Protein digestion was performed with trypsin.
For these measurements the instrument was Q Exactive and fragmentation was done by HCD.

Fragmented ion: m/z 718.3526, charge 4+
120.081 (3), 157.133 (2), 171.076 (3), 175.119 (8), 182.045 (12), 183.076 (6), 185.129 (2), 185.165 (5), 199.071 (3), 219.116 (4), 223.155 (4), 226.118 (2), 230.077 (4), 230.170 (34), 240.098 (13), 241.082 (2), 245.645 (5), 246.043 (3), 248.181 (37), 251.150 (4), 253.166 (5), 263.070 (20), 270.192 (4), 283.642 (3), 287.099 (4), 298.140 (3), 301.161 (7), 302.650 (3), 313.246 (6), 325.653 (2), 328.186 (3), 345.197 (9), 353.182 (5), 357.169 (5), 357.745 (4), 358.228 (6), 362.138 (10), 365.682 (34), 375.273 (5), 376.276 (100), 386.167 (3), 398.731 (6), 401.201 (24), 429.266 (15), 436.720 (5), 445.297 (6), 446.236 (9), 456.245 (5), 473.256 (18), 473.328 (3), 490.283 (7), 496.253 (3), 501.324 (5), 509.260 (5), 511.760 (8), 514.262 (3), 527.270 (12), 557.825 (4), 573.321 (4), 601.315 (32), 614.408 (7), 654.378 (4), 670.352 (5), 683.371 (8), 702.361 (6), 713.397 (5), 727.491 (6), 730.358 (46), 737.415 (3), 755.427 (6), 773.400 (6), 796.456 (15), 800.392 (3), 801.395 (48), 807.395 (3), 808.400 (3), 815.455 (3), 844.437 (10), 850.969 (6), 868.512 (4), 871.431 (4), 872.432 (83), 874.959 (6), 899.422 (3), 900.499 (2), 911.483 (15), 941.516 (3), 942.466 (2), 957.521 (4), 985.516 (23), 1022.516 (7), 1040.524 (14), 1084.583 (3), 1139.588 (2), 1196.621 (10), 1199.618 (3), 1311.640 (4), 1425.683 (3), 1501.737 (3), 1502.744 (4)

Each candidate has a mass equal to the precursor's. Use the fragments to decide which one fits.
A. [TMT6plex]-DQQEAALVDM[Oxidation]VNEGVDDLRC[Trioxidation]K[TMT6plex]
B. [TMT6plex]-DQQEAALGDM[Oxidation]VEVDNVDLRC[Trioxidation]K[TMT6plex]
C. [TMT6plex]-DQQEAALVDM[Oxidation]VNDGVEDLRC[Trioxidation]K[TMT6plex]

Choice C, [TMT6plex]-DQQEAALVDM[Oxidation]VNDGVEDLRC[Trioxidation]K[TMT6plex]. Per candidate, the matched b and y ions number 18 for A, 14 for B and 21 for C.

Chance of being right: 0.90
Annotated peaks:
- 157.133: internal-AL-CO
- 185.129: internal-AL
- 230.077: internal-ND
- 230.170: intact tag
- 263.070: internal-DM[Oxidation]
- 270.192: internal-LR
- 287.099: internal-NDG
- 328.186: internal-LVD
- 345.197: b1
- 362.138: internal-VDM[Oxidation]
- 376.276: y1
- 386.167: internal-QQE
- 398.731: y4^2+
- 456.245: y5^2+
- 473.256: b2
- 509.260: y2-H2O
- 511.760: y6-H2O^2+
- 514.262: internal-EDLR
- 527.270: y2
- 573.321: a3
- 601.315: b3
- 683.371: y3
- 702.361: a4
- 730.358: b4
- 773.400: a5
- 796.456: y4
- 801.395: b5
- 844.437: a6
- 872.432: b6
- 911.483: y5
- 957.521: a7
- 985.516: b7
- 1022.516: y6-H2O
- 1040.524: y6
- 1084.583: b8
- 1139.588: y7
- 1196.621: y8
- 1199.618: b9
- 1311.640: y9
- 1425.683: y10